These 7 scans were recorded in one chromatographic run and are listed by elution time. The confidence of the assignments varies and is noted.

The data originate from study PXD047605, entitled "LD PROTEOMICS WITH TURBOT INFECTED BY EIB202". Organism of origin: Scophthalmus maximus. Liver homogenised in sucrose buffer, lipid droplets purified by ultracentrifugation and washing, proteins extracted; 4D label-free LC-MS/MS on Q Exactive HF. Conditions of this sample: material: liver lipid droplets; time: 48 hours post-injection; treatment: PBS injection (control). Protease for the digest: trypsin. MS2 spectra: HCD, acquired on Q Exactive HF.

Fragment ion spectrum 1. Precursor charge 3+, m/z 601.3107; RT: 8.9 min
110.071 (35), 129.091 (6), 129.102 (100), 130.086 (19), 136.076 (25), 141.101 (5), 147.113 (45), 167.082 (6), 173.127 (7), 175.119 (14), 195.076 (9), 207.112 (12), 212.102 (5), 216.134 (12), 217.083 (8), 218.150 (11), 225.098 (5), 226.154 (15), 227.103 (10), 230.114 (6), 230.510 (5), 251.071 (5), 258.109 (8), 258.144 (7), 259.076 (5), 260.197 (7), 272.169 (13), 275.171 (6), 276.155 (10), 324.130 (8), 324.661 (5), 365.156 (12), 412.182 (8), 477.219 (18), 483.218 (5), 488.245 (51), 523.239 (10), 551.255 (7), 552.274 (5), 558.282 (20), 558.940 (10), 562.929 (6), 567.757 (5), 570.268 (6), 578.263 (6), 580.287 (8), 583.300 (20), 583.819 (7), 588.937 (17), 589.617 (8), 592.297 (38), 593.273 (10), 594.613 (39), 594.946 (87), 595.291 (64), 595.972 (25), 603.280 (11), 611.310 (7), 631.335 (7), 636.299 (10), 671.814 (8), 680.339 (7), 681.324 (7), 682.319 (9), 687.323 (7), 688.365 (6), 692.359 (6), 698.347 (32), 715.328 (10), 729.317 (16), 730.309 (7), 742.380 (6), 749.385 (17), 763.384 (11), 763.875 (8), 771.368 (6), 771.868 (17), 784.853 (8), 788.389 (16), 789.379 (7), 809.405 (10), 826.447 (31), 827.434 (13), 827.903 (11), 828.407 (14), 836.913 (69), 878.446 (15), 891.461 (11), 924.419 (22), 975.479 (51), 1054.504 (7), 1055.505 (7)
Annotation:
- 129.102: y1-H2O
- 130.086: y1-NH3
- 147.113: y1
- 226.154: b2
- 258.144: y2-H2O
- 276.155: y2
- 412.182: internal-PGQE
- 483.218: internal-PGQEA
- 488.245: y8(2+)
- 558.282: y15(3+)
- 611.310: b6
- 636.299: y5
- 680.339: b7-H2O
- 681.324: b7-NH3
- 698.347: b7
- 749.385: y6
- 763.384: b14(2+)
- 788.389: y14(2+)
- 809.405: b8-NH3
- 826.447: b8
- 827.903: b15(2+)
- 828.407: y15-NH3(2+)
- 836.913: y15(2+)
- 975.479: y8
Rank 1: KPGQEASKPELC[+57.0215]SLEK with an M+1 precursor
Conf.: almost certain
Modifications: carbamidomethylation on C12 | Cleavages seen: 9 of 15 | Measured neutral mass: 1800.910 Da (M+1 peak)

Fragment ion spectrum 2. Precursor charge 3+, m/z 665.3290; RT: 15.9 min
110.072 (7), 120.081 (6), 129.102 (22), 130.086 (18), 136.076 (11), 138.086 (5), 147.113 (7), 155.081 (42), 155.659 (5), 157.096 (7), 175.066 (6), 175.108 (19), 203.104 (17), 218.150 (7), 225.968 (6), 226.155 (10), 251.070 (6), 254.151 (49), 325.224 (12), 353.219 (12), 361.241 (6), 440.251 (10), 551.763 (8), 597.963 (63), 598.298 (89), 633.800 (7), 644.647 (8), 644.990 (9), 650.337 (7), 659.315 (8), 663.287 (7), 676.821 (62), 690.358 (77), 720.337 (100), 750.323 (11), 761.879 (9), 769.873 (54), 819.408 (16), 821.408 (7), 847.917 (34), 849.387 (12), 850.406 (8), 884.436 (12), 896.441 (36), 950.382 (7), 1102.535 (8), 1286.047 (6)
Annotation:
- 110.072: Imm-H
- 129.102: internal-GV-CO
- 136.076: Imm-Y
- 155.081: internal-PG
- 157.096: internal-GV
- 175.108: a2
- 203.104: b2
- 254.151: internal-PGV
- 353.219: internal-PGVV
- 440.251: internal-PGVVS
- 597.963: y16(3+)
- 598.298: y16(3+) 13C
- 663.287: internal-PENQH[+57.0215]
- 676.821: y11(2+)
- 690.358: y6
- 720.337: y12(2+)
- 769.873: y13(2+)
- 819.408: y14(2+)
- 847.917: y15(2+)
- 884.436: y7
- 896.441: y16(2+)
Rank 1: TTPGVVSPENQH[+57.0215]PPYTGR
Conf.: about even
Measured neutral mass: 1992.965 Da

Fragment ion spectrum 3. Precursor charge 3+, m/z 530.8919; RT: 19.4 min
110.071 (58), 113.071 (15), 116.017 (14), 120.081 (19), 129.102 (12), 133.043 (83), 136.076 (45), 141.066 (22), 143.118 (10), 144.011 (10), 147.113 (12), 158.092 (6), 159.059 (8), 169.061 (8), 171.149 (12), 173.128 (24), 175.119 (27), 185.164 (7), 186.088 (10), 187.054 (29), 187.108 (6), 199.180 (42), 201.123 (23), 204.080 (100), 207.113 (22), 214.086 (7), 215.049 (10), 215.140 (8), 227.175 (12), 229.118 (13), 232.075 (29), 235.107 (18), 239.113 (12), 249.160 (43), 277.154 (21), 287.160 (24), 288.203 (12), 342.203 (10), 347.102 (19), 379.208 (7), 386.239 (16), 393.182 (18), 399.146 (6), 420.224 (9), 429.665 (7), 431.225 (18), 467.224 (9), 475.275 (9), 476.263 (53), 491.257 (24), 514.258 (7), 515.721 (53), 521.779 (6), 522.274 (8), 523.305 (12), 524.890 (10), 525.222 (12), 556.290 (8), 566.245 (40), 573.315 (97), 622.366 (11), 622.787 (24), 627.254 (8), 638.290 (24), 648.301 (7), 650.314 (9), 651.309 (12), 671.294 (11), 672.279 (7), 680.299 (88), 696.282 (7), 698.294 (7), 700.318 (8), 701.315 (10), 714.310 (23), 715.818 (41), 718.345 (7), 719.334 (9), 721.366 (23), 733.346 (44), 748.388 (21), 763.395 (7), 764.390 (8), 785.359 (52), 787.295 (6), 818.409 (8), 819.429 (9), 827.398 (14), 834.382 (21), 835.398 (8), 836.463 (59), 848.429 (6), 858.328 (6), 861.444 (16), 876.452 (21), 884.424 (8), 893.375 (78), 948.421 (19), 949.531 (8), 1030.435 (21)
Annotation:
- 110.071: Imm-H
- 120.081: Imm-F
- 133.043: a1
- 158.092: y1-NH3
- 175.119: y1
- 201.123: internal-DL-CO
- 204.080: a2
- 215.140: internal-LT
- 229.118: internal-DL
- 232.075: b2
- 239.113: internal-TH
- 287.160: y5(2+)
- 347.102: b3
- 379.208: y3
- 399.146: internal-THC[+57.0215]
- 429.665: b7(2+)
- 467.224: internal-DLTH
- 476.263: y4
- 515.721: y8(2+)
- 524.890: prec-H2O(3+)
- 525.222: prec-NH3(3+)
- 556.290: y5-NH3
- 566.245: y9(2+)
- 573.315: y5
- 622.787: y10(2+)
- 671.294: y11-H2O(2+)
- 680.299: y11(2+)
- 698.294: b6
- 715.818: y12(2+)
- 733.346: y6
- 858.328: b7
- 893.375: y7
- 1030.435: y8
Rank 1: C[+57.0215]ADLTHC[+57.0215]C[+57.0215]PPGFR
Conf.: almost certain
Modifications: carbamidomethylation on C1, carbamidomethylation on C7 and carbamidomethylation on C8 | Cleavages seen: 11 of 12 | Measured neutral mass: 1589.654 Da

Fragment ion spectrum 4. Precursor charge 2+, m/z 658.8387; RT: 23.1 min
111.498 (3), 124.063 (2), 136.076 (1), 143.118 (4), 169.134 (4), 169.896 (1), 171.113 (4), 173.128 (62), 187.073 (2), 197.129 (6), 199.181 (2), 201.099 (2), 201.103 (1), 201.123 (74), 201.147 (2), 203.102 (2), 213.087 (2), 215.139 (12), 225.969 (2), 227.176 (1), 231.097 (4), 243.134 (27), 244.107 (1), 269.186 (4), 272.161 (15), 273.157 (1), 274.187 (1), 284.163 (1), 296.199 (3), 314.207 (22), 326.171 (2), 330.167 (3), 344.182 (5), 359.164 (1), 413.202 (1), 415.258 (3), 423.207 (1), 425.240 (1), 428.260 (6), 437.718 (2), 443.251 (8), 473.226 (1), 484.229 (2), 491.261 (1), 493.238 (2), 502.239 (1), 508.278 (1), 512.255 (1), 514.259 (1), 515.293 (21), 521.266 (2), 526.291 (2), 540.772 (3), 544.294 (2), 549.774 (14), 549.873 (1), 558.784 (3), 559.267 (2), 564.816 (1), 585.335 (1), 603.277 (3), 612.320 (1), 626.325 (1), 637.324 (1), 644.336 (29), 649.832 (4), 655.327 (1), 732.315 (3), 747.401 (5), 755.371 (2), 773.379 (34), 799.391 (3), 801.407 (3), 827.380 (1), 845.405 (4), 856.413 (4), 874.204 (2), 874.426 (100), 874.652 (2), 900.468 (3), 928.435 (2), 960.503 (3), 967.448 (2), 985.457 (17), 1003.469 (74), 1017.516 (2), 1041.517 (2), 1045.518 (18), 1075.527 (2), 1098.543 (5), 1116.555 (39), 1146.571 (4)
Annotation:
- 169.134: internal-PV-CO
- 173.128: a2
- 197.129: internal-PV
- 199.181: internal-LL-CO
- 201.123: b2
- 203.102: internal-ET-CO
- 213.087: internal-ET-H2O
- 215.139: internal-LE-CO
- 227.176: internal-LL
- 231.097: internal-ET
- 243.134: internal-LE
- 272.161: y3
- 296.199: b3-H2O
- 314.207: b3
- 326.171: internal-LET-H2O
- 344.182: internal-LET
- 415.258: a4
- 425.240: b4-H2O
- 428.260: y4
- 437.718: y8(2+)
- 443.251: b4
- 473.226: internal-LETE
- 493.238: y9-H2O(2+)
- 502.239: y9(2+)
- 514.259: b9-H2O(2+)
- 515.293: y5
- 526.291: b5-H2O
- 544.294: b5
- 549.774: y10-H2O(2+)
- 558.784: y10(2+)
- 612.320: b11-H2O(2+)
- 626.325: y6-H2O
- 644.336: y6
- 649.832: prec-H2O(2+)
- 655.327: b6-H2O
- 755.371: y7-H2O
- 773.379: y7
- 856.413: y8-H2O
- 874.426: y8
- 985.457: y9-H2O
- 1003.469: y9
- 1017.516: a9
- 1045.518: b9
- 1098.543: y10-H2O
- 1116.555: y10
Rank 1: SLLETEESRPVG
Conf.: almost certain
Modifications: none | Cleavages seen: 8 of 11 | Protein match: Keratin 93 (krt94, A0A6A4SY98) | Residues: 382-393 | Measured neutral mass: 1315.663 Da

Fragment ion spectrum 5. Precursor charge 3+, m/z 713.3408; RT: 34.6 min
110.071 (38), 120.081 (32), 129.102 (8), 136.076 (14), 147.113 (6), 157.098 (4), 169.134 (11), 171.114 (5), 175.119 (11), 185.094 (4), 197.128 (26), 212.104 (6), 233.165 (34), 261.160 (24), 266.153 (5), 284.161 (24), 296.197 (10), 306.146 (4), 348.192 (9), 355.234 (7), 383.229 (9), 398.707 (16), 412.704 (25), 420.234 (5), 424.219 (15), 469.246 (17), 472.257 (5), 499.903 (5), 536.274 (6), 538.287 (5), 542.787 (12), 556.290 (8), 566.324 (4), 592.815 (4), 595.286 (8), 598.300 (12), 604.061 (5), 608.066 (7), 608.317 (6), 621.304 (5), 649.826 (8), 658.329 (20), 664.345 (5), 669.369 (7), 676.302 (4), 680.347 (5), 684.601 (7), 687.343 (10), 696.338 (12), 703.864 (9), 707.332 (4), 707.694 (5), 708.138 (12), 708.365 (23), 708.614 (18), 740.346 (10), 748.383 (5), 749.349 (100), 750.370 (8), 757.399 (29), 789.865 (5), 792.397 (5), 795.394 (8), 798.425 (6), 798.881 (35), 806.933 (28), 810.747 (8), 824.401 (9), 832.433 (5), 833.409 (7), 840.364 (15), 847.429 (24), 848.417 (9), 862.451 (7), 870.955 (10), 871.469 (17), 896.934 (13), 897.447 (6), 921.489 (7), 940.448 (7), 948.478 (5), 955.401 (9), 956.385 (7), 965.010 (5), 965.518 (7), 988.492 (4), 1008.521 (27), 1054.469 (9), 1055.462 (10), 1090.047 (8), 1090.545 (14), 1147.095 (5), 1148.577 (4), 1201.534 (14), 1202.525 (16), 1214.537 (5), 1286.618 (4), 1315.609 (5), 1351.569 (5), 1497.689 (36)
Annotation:
- 110.071: Imm-H
- 120.081: Imm-F
- 136.076: Imm-Y
- 175.119: y1
- 412.704: b7(2+)
- 469.246: b8(2+)
- 472.257: b4
- 542.787: b9(2+)
- 649.826: b11(2+)
- 680.347: y5
- 687.343: b6
- 707.332: prec-H2O(3+)
- 824.401: b7
- 840.364: y6
- 955.401: y7
- 1054.469: y8
- 1201.534: y9
Rank 1: RSDLQSHLFVDC[+57.0215]NDIYR
Conf.: almost certain
Modifications: carbamidomethylation on C12 | Cleavages seen: 9 of 16 | Measured neutral mass: 2137.001 Da

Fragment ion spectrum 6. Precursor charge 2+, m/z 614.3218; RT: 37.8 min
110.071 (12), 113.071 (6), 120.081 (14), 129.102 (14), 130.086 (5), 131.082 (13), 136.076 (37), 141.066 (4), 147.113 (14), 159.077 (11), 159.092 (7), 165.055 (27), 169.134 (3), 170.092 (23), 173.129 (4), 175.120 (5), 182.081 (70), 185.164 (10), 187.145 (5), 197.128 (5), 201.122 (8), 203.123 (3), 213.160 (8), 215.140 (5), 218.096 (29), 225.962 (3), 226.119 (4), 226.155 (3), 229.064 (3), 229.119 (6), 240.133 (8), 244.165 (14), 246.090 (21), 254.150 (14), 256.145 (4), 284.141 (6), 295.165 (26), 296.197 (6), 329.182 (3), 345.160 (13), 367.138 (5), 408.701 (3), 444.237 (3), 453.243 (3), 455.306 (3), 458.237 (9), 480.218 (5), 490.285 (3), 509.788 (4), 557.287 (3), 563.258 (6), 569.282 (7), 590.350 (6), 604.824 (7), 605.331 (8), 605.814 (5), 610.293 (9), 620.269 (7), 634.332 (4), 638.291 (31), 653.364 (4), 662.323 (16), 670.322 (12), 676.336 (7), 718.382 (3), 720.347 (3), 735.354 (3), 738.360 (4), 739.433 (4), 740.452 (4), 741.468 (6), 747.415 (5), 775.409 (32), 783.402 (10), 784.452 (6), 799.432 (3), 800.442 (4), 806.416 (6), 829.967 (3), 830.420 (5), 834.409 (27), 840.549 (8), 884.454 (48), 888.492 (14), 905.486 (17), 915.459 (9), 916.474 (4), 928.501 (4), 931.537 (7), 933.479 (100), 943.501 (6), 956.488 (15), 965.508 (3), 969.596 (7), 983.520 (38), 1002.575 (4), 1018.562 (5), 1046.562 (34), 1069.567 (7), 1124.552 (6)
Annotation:
- 110.071: Imm-H
- 131.082: a2
- 136.076: Imm-Y
- 141.066: b2-H2O
- 159.077: b2
- 169.134: internal-PV-CO
- 182.081: y1
- 185.164: internal-VI-CO
- 187.145: internal-TL-CO
- 197.128: internal-PV
- 213.160: internal-VI
- 215.140: internal-TL
- 244.165: a3
- 254.150: b3-H2O
- 295.165: y2
- 296.197: internal-PVV
- 329.182: b4
- 367.138: internal-GDGH
- 408.701: b9-H2O(2+)
- 458.237: b10-H2O(2+)
- 590.350: y5
- 605.814: prec-NH3(2+)
- 610.293: a7
- 638.291: b7
- 806.416: a9
- 834.409: b9
- 905.486: a10
- 915.459: b10-H2O
- 933.479: b10
- 956.488: y9
- 1018.562: a11
- 1046.562: b11
- 1069.567: y10
Rank 1: GTLGDGHPVVIY
Conf.: almost certain
Modifications: none | Cleavages seen: 7 of 11 | Measured neutral mass: 1226.629 Da

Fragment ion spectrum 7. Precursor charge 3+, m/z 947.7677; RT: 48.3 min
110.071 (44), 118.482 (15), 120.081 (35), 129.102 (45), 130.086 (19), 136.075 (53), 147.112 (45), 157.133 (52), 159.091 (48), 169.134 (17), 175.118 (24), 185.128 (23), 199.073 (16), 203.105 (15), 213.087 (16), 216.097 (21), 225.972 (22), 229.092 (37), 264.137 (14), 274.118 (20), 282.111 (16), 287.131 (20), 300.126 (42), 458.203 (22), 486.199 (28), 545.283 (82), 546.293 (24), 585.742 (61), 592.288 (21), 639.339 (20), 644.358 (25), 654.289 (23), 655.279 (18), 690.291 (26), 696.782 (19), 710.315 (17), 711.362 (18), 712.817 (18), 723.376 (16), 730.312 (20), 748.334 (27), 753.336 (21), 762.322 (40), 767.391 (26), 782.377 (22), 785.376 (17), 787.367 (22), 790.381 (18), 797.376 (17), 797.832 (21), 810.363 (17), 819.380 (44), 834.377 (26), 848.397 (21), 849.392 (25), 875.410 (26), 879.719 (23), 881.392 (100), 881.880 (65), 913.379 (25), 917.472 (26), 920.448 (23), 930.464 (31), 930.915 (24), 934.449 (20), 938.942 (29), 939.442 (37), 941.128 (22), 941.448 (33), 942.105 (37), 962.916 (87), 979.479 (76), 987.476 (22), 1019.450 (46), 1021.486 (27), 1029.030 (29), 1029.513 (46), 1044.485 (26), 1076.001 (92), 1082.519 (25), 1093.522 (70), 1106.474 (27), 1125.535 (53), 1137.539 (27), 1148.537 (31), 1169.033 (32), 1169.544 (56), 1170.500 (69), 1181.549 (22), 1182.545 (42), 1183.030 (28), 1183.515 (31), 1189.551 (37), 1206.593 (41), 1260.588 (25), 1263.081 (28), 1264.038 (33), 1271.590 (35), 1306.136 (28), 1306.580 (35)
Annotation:
- 110.071: Imm-H
- 129.102: y1-H2O
- 130.086: y1-NH3
- 136.075: Imm-Y
- 147.112: y1
- 159.091: Imm-W
- 203.105: a2
- 213.087: b2-H2O
- 216.097: internal-GSA
- 486.199: b4-H2O
- 585.742: y10(2+)
- 785.376: b7-H2O
- 849.392: y8-CH4SO
- 881.392: y17(2+)
- 913.379: y8
- 930.915: y18-CH4SO(2+)
- 941.448: prec-H2O(3+)
- 962.916: y18(2+)
- 1019.450: y19(2+)
- 1076.001: y20(2+)
- 1106.474: y10-CH4SO
- 1125.535: y21(2+)
- 1169.033: y22(2+)
- 1169.544: y22(2+) 13C
- 1170.500: y10
Rank 1: ETSWSVLLYPAHGSAAPC[+57.0215]SDSTM[+15.9949]TQK with an M+1 precursor
Conf.: more likely than not
Other possibilities: ETSWSVLLYPAHGSAAP[+15.9949]C[+57.0215]SDSTMTQK with an M+1 precursor (less likely)
Protein match: Complement component 6, duplicate 2 (c6.2, A0A8D3AQX8) | Residues: 397-422 | Measured neutral mass: 2840.281 Da (M+1 peak)